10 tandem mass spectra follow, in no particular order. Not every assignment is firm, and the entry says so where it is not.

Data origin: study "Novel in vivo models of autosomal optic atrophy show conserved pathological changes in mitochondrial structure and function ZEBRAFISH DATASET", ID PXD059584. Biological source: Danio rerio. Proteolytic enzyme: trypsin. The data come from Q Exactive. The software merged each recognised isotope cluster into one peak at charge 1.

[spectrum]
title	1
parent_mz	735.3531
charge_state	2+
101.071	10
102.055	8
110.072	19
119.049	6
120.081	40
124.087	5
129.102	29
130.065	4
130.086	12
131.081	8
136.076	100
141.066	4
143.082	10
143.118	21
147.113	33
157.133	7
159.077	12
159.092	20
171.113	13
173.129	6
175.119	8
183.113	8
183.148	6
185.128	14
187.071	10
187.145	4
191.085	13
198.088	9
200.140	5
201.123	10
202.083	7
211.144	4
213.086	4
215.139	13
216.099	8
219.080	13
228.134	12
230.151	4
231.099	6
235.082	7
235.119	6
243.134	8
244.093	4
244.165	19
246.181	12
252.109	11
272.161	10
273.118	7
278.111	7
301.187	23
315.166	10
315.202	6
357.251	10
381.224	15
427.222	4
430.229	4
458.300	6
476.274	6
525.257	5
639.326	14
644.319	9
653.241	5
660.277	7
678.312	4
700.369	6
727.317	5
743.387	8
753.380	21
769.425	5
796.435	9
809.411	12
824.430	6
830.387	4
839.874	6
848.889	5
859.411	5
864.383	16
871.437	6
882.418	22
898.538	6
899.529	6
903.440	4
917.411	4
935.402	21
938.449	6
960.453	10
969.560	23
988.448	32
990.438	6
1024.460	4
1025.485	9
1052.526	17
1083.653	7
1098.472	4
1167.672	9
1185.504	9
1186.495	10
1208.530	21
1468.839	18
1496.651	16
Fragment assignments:
- 147.113: y1
- 678.312: y5
- 864.383: y7
- 935.402: y8
- 1098.472: y9
- 1185.504: y10
- 171.113: b2
- 129.102: y1-H2O
- 130.086: y1-NH3
- 230.151: y2-H2O
- 143.118: a2
- 102.055: immonium E
- 136.076: immonium Y
- 159.092: immonium W
Possible identities:
* IGISYAGEEWDTK as its M+1 isotope	95%

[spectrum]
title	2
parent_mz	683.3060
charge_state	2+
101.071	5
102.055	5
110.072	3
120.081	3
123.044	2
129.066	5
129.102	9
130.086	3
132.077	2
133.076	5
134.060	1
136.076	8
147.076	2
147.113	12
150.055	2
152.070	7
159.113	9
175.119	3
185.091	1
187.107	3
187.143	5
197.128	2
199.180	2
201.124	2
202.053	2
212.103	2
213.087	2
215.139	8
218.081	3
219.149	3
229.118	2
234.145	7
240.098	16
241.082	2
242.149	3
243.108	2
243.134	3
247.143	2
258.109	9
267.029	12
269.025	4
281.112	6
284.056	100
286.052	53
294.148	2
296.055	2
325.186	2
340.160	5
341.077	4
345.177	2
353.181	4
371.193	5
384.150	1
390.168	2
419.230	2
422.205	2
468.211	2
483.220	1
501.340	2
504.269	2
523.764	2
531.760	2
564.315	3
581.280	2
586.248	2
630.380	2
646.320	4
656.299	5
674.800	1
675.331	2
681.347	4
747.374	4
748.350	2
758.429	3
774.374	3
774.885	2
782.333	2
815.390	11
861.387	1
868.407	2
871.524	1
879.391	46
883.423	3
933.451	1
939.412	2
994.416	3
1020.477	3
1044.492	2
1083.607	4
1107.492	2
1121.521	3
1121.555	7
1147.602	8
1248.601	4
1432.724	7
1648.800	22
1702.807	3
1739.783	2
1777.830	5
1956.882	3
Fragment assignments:
- 147.113: y1
- 294.148: y2
- 782.333: y6
- 879.391: y7
- 994.416: y8
- 1107.492: y9
- 258.109: b2
- 371.193: b3
- 129.102: y1-H2O
- 130.086: y1-NH3
- 345.177: y3-CH4SO
- 815.390: y7-CH4SO
- 861.387: y7-H2O
- 240.098: b2-H2O
- 241.082: b2-NH3
- 353.181: b3-H2O
- 468.211: b4-H2O
- 939.412: b8-NH3
- 102.055: a1
- 586.248: internal-PPEFD
- 101.071: immonium Q
- 120.081: immonium F
Possible identities:
* EQLDPPEFDM(+15.99)K as its M+1 isotope	98%

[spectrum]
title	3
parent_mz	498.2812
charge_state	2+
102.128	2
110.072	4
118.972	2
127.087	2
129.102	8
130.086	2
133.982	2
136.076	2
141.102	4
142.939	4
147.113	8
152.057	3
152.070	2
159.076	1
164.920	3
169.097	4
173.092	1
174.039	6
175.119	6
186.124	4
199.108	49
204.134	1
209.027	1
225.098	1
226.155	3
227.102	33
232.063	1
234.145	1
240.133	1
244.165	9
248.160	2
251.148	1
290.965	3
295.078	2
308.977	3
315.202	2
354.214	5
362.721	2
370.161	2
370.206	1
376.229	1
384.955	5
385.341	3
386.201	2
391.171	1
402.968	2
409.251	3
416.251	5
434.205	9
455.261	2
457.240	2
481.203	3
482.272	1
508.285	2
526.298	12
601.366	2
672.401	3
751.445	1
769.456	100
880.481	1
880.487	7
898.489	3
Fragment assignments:
- 147.113: y1
- 244.165: y2
- 315.202: y3
- 416.251: y4
- 601.366: y5
- 672.401: y6
- 769.456: y7
- 227.102: b2
- 129.102: y1-H2O
- 130.086: y1-NH3
- 226.155: y2-H2O
- 751.445: y7-H2O
- 376.229: y7-H2O++
- 880.487: y8-H2O
- 199.108: a2
- 141.102: internal-PA-CO
- 169.097: internal-PA
- 173.092: internal-TA
- 354.214: internal-PAK(+57.02)
- 455.261: internal-PAK(+57.02)T
- 526.298: internal-PAK(+57.02)TA
Possible identities:
* PEPAK(+57.02)TAPK	90%

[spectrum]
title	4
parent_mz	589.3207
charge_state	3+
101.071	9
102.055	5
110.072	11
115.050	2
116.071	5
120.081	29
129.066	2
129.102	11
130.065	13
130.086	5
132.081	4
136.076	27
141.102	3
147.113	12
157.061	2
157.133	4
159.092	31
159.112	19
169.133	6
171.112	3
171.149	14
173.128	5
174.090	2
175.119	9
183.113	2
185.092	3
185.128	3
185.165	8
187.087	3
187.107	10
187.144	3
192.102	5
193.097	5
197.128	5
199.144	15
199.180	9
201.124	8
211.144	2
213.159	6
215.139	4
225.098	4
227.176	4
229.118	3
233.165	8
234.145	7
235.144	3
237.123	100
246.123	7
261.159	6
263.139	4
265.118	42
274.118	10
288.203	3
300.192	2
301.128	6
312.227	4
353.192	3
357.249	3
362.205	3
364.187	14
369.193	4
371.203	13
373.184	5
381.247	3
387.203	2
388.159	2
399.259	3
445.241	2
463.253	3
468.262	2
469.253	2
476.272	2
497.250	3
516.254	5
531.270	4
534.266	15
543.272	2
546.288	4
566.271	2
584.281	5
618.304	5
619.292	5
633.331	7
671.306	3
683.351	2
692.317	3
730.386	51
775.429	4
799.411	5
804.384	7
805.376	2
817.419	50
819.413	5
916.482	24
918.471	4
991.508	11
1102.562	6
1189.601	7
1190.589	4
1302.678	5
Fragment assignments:
- 147.113: y1
- 234.145: y2
- 371.203: y3
- 534.266: y4
- 633.331: y5
- 730.386: y6
- 817.419: y7
- 916.482: y8
- 1102.562: y9
- 1189.601: y10
- 1302.678: y11
- 265.118: b2
- 364.187: b3
- 463.253: b4
- 129.102: y1-H2O
- 130.086: y1-NH3
- 353.192: y3-H2O
- 516.254: y4-H2O
- 799.411: y7-H2O
- 543.272: y9-NH3++
- 445.241: b4-H2O
- 237.123: a2
- 159.112: internal-VS-CO
- 169.133: internal-PV-CO
- 171.149: internal-VV-CO
- 173.128: internal-LS-CO
- 183.113: internal-LS-H2O
- 185.092: internal-SP
- 185.165: internal-VL-CO
- 187.107: internal-VS
- 197.128: internal-PV
- 199.144: internal-VV
- 201.124: internal-LS
- 213.159: internal-VL
- 225.098: internal-HS
- 235.144: internal-YV-CO
- 246.123: internal-SW-CO
- 263.139: internal-YV
- 274.118: internal-SW
- 300.192: internal-VLS
- 301.128: internal-YH
- 312.227: internal-VVL
- 362.205: internal-YVV
- 369.193: internal-LSW-H2O
- 373.184: internal-SWV
- 387.203: internal-LSW
- 388.159: internal-YHS
- 399.259: internal-VVLS
- 497.250: internal-PVYH
- 584.281: internal-PVYHS
- 110.072: immonium H
- 136.076: immonium Y
- 159.092: immonium W
Possible identities:
* TYVVLSWVSPVYHSK as its M+1 isotope	90%

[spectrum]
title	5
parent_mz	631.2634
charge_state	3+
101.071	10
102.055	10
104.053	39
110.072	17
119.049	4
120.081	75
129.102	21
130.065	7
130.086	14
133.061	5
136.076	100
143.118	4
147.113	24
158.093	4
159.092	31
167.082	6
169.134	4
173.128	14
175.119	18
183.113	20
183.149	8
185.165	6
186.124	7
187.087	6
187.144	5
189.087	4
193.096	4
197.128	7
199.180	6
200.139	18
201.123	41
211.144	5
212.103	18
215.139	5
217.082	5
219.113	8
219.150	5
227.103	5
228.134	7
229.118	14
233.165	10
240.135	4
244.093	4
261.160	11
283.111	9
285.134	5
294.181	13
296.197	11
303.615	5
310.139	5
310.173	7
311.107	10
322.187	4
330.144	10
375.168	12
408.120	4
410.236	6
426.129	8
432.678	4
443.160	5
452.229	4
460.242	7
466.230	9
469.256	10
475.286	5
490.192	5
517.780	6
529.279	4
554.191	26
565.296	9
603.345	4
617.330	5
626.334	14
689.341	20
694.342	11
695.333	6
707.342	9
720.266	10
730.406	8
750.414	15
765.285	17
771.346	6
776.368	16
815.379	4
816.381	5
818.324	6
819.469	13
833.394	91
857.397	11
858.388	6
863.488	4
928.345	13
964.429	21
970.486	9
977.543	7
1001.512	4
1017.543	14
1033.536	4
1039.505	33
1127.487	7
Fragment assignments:
- 175.119: y1
- 322.187: y2
- 469.256: y3
- 689.341: y5
- 776.368: y6
- 833.394: y7
- 964.429: y8
- 1127.487: y9
- 311.107: b2
- 426.129: b3
- 554.191: b4
- 765.285: b6
- 928.345: b7
- 158.093: y1-NH3
- 452.229: y3-NH3
- 815.379: y7-H2O
- 408.120: b3-H2O
- 490.192: b4-CH4SO
- 283.111: a2
- 212.103: internal-PN
- 244.093: internal-DQ
- 375.168: internal-PNY
- 101.071: immonium Q
- 104.053: immonium M
- 120.081: immonium F
- 136.076: immonium Y
- 816.381: y7-H2O isotope
Possible identities:
* M(+15.99)YDQPNYMGSGYFFR	99%

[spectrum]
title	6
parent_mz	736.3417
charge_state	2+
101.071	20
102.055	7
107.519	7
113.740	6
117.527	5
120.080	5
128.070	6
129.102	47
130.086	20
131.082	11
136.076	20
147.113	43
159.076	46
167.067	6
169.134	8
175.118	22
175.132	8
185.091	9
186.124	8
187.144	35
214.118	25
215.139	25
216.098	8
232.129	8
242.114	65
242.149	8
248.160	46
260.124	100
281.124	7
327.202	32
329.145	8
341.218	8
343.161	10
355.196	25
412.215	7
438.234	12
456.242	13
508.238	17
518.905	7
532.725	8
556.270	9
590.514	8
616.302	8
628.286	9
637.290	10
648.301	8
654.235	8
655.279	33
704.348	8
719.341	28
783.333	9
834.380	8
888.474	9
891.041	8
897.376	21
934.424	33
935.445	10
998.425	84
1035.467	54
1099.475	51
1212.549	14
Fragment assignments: no ion series assigned
Possible identities: no peptide assigned

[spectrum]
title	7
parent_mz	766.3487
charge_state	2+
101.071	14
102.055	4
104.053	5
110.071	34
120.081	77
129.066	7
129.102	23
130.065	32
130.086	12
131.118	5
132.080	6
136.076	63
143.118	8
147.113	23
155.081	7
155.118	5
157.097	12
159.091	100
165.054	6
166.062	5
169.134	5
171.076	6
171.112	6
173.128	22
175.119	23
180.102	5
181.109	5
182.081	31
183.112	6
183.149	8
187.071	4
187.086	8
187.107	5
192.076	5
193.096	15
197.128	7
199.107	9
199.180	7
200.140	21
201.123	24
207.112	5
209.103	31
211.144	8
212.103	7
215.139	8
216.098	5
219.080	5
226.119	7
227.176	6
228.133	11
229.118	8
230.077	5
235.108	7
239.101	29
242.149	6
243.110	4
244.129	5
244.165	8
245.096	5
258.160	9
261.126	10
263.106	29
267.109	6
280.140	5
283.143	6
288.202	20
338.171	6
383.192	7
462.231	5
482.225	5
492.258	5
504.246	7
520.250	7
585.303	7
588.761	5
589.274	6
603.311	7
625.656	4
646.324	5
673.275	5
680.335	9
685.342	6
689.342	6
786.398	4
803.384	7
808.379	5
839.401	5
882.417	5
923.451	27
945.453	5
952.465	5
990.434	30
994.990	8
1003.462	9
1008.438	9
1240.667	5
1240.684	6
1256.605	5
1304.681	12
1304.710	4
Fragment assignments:
- 182.081: y1
- 239.101: y2
- 338.171: y3
- 157.097: b2
- 244.129: b3
- 504.246: b5
- 603.311: b6
- 1008.438: b10
- 226.119: b3-H2O
- 585.303: b6-H2O
- 990.434: b10-H2O
- 129.102: a2
- 104.053: immonium M
- 136.076: immonium Y
- 159.091: immonium W
Possible identities:
* VGSIM(+15.99)VSC(+57.02)GTWVGY	99%

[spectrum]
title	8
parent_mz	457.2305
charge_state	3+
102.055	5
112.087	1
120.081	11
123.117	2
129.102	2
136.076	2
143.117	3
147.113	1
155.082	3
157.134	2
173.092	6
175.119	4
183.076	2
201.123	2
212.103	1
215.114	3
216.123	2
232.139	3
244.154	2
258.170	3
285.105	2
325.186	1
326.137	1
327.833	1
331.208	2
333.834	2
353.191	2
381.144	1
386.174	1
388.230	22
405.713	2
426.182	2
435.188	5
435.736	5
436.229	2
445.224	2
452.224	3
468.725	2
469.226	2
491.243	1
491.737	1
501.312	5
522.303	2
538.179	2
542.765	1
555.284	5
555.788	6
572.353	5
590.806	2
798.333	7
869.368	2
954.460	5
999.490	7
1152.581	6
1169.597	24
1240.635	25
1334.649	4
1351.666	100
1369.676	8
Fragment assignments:
- 175.119: y1
- 232.139: y2
- 331.208: y3
- 388.230: y4
- 501.312: y5
- 572.353: y6
- 999.490: y9
- 1169.597: y11
- 1240.635: y12
- 538.179: b5
- 798.333: b7
- 869.368: b8
- 215.114: y2-NH3
- 491.243: y9-H2O++
- 491.737: y9-NH3++
- 1152.581: y11-NH3
- 183.076: b2-H2O
- 102.055: a1
- 173.092: a2
- 1369.676: precursor
- 112.087: immonium R-NH3
- 120.081: immonium F
Possible identities:
* EAGIEIFAIGVGR plus a calcium ion in place of two protons (+37.947 Da), site not determined	90%

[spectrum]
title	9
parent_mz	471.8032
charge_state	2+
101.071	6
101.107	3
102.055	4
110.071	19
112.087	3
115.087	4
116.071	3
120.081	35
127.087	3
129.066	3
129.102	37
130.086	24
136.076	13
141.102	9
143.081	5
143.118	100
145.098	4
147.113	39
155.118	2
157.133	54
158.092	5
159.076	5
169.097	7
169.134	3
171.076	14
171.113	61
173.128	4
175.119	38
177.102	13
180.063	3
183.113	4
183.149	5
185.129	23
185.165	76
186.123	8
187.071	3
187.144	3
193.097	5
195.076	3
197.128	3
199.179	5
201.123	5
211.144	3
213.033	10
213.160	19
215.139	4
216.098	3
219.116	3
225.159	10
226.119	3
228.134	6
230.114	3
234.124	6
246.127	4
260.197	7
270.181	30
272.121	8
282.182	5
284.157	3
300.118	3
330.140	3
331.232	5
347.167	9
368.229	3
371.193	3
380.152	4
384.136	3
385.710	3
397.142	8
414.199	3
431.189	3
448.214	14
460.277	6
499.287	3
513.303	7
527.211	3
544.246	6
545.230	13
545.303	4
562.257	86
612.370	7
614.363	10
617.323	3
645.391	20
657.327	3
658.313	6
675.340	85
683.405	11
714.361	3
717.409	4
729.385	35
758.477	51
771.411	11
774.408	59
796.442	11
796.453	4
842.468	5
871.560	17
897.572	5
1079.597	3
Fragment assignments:
- 147.113: y1
- 260.197: y2
- 331.232: y3
- 460.277: y4
- 645.391: y5
- 758.477: y6
- 871.560: y7
- 185.129: b2
- 612.370: b5
- 683.405: b6
- 129.102: y1-H2O
- 130.086: y1-NH3
- 157.133: a2
- 101.107: immonium K
- 102.055: immonium E
Possible identities:
* ALLK(+57.02)EALK	75%
* another sequence or form	25%

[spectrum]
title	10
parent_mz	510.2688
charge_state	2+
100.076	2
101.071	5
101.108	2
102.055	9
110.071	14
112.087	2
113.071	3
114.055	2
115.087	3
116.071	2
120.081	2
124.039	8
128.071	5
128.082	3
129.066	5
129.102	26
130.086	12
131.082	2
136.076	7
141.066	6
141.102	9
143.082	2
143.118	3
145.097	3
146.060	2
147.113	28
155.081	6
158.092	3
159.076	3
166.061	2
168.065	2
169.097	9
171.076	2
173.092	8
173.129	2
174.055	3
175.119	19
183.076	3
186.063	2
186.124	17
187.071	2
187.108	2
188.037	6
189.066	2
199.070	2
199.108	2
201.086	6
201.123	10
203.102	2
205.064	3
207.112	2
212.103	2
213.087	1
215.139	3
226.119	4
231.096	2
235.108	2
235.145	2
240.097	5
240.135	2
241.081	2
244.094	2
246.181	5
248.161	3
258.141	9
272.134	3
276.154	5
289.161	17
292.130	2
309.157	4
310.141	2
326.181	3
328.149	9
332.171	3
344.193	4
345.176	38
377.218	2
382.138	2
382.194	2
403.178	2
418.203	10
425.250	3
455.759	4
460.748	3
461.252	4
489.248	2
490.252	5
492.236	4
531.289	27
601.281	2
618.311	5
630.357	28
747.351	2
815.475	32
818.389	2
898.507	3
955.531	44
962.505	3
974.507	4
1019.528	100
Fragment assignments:
- 175.119: y1
- 289.161: y2
- 418.203: y3
- 531.289: y4
- 630.357: y5
- 815.475: y6
- 962.505: y7
- 205.064: b2
- 489.248: b4
- 158.092: y1-NH3
- 272.134: y2-NH3
- 898.507: y7-CH4SO
- 141.066: b2-CH4SO
- 326.181: b3-CH4SO
- 425.250: b4-CH4SO
- 461.252: a4
- 1019.528: precursor
- 102.055: immonium E
- 112.087: immonium R-NH3
Possible identities:
* GM(+15.99)K(+57.02)VIENR	75%
* another sequence or form	25%